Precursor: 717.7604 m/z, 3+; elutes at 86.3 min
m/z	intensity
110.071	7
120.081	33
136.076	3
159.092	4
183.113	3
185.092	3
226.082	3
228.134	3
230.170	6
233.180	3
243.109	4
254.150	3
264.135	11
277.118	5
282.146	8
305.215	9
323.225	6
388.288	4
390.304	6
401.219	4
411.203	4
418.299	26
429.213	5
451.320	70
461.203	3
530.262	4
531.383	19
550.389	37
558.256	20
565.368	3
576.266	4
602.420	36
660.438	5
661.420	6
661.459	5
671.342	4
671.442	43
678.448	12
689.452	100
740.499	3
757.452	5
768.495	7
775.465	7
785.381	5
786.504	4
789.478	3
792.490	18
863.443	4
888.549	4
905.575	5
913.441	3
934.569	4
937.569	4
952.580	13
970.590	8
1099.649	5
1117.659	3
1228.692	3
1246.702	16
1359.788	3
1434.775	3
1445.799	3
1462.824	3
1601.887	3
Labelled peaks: {"451.320": "y1 +K[TMTpro]", "550.389": "y2 +V", "678.448": "y3 +Q", "792.490": "y4 +N", "905.575": "y5 +L", "1462.824": "y10", "418.299": "b1 +[TMTpro]-I", "531.383": "b2 +L", "602.420": "b3 +A", "689.452": "b4 +S", "786.504": "b5 +P", "970.590": "b7 +PS", "1117.659": "b8 +F", "1246.702": "b9 +E", "1359.788": "b10 +L", "1601.887": "b12 +NQ", "660.438": "y3-H2O", "661.420": "y3-NH3", "775.465": "y4-NH3", "888.549": "y5-NH3", "1445.799": "y10-NH3", "671.442": "b4-H2O", "768.495": "b5-H2O", "952.580": "b7-H2O", "1099.649": "b8-H2O", "1228.692": "b9-H2O", "390.304": "a1", "661.459": "a4", "185.092": "int SP", "228.134": "int LN", "243.109": "int NQ", "264.135": "int SPP-H2O", "277.118": "int FE", "282.146": "int SPP", "429.213": "int PPSF", "461.203": "int PSFE", "558.256": "int PPSFE", "671.342": "int PPSFEL", "120.081": "immonium F", "305.215": "tag ion"}
Peptide: [TMTpro]-ILASPPSFELNQVK[TMTpro]
Estimated confidence: high
Lower-ranked matches: n/a
PTMs: a TMTpro tag on the N-terminus and a TMTpro tag on K14
Chemical formula: C87[13C]14H165N19[15N]4O27
Calculated mass: 2150.2596 Da
Share of listed intensity explained: 86%
Cleavages seen: 12 of 13
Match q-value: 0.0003
Protein's organism: Rattus norvegicus
Neutral mass: 2150.259 Da
Residues the ladder does not order: P6-S7

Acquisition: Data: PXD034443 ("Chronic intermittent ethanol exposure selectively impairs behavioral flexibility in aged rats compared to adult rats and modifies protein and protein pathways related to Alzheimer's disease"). The sample derives from Rattus norvegicus. Sample conditions: material: hippocampus; time: young adult (8 weeks old at start); tmt mix: ethanol gavage and water gavage rats; fraction: 15. Peptides were produced with trypsin as the protease. Instrument | Q Exactive HF.